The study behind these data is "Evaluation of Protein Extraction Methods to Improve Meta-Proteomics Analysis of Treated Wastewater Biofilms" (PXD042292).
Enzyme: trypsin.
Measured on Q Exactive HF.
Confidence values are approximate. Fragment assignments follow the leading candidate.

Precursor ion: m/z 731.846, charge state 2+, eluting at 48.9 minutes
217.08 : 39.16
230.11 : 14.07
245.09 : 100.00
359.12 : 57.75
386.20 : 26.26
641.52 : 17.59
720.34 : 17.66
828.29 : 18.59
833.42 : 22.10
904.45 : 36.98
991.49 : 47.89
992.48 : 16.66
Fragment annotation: y6 720.34, y7 +L 833.42, y8 +A 904.45, y9 +S 991.49, b3 +DEN 359.12, y3-H2O 386.20, a2 217.08
Likeliest peptide: DENISALMNAEQK
Posterior probability: 0.90
Modifications: none | Theoretical neutral mass: 1461.6770 Da | Backbone bonds with an ion: 5 of 12 | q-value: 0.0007 | Organism: Staphylococcus aureus | Neutral mass: 1461.677 Da | Stretches of unproven order: D1-N3, M8-K13